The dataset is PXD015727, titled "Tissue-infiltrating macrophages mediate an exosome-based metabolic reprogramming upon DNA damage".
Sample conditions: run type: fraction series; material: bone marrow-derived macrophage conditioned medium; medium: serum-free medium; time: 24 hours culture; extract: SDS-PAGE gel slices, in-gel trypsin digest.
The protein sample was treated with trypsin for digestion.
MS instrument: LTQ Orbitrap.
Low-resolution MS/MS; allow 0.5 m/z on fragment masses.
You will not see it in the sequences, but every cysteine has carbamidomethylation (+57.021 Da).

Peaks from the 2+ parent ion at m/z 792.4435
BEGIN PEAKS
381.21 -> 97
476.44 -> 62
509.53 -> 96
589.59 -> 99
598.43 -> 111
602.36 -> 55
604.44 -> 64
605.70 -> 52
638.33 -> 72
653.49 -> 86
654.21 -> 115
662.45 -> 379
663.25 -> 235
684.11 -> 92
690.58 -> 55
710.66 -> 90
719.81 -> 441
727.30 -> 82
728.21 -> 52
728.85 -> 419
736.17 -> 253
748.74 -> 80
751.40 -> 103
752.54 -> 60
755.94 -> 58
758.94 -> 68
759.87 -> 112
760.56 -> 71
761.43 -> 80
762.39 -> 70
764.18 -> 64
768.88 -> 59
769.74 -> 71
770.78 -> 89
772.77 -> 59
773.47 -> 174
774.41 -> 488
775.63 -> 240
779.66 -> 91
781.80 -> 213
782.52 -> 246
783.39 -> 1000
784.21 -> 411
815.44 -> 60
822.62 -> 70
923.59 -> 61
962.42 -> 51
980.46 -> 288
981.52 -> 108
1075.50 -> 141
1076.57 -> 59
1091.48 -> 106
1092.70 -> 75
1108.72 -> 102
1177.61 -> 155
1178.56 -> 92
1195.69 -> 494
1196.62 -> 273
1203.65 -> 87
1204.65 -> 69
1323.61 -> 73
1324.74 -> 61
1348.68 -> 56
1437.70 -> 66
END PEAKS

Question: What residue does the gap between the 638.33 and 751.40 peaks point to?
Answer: A residue mass of 113.08, that of leucine or isoleucine (L/I), matches the observed gap of 113.07.

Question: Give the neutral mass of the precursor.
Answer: First m/z − 1.00728, then × 2: 1582.872 Da.

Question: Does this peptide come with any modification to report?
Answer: Modifications to report: none.

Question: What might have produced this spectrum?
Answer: IFKSQGTALEKYAK
ID confidence: confident
Could also be: none in contention

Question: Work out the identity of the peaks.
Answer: [(381.21, "y3"), (638.33, "y5"), (751.40, "y6"), (822.62, "y7"), (923.59, "y8"), (980.46, "y9"), (1108.72, "y10"), (1195.69, "y11"), (598.43, "y11++"), (1323.61, "y12"), (662.45, "y12++"), (736.17, "y13++"), (476.44, "b4"), (604.44, "b5"), (1075.50, "b10"), (1203.65, "b11"), (684.11, "b12++"), (1437.70, "b13"), (719.81, "b13++"), (962.42, "y9-H2O"), (1091.48, "y10-NH3"), (1177.61, "y11-H2O"), (653.49, "y12-H2O++"), (815.44, "b8-H2O"), (1348.68, "b12-H2O"), (783.39, "precursor-H2O++"), (752.54, "y6 isotope"), (981.52, "y9 isotope"), (1076.57, "b10 isotope"), (1178.56, "y11-H2O isotope"), (1196.62, "y11 isotope"), (1204.65, "b11 isotope"), (1324.74, "y12 isotope")]

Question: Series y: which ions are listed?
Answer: y3, y5, y6, y7, y8, y9, y10, y11, y12 and y13.

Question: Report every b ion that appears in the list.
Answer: b4, b5, b10, b11, b12 and b13.

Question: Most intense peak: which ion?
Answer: The signal at m/z 783.39 corresponds to precursor-H2O++, namely the whole peptide after loss of water.

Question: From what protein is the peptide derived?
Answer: Malate dehydrogenase, cytoplasmic (Mdh1, P14152), residues 108 to 121.